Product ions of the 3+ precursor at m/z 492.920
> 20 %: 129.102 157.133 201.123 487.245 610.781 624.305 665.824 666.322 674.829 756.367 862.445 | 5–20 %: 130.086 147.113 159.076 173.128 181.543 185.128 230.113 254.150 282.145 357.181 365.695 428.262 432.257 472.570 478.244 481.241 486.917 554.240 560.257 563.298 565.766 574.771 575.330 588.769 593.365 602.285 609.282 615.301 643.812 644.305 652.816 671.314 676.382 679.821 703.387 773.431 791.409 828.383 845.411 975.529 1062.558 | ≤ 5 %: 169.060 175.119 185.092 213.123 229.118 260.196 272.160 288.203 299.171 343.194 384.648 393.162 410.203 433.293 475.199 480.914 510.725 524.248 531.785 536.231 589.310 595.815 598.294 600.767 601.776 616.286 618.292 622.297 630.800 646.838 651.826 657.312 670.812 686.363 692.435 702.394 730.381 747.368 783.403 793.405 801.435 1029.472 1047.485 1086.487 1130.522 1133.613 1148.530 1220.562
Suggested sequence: KTVTAMDVVYALK with a calcium ion in place of two protons (+37.947 Da); the site is not settled (very likely, 90%)
From protein: Histone H4 (H4C1, P62805); Position in protein: 80-92; Organism: Homo sapiens
What each peak is: 129.102 -> y1-H2O, 130.086 -> y1-NH3, 147.113 -> y1, 213.123 -> b2-NH3, 254.150 -> internal VTA-H2O, 260.196 -> y2, 272.160 -> internal VTA, 384.648 -> b7-NH3^2, 393.162 -> b7^2, 486.917 -> precursor-H2O^3, 487.245 -> precursor-NH3^3, 524.248 -> y9^2, 565.766 -> y10-H2O^2, 574.771 -> y10^2, 593.365 -> y5, 600.767 -> b11-NH3^2, 609.282 -> b11^2, 615.301 -> y11-H2O^2, 624.305 -> y11^2, 657.312 -> b12-NH3^2, 665.824 -> b12^2, 666.322 -> y12-NH3^2, 674.829 -> y12^2, 692.435 -> y6, 828.383 -> y7-NH3, 845.411 -> y7, 1029.472 -> y9-H2O, 1047.485 -> y9, 1130.522 -> y10-H2O, 1148.530 -> y10

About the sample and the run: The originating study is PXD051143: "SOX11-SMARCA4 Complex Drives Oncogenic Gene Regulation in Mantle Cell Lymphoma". This sample is of Homo sapiens origin. Sample conditions: strain: JVM2; material: nuclear protein extract; genotype: BioID2 only (control); treatment: doxycycline 0.1 ug/mL and biotin 50 uM; time: 24 h; extract: streptavidin pull-down of biotinylated proteins. Enzymatic digestion was performed using trypsin. Spectra were acquired by HCD fragmentation; the instrument was Orbitrap Fusion Lumos.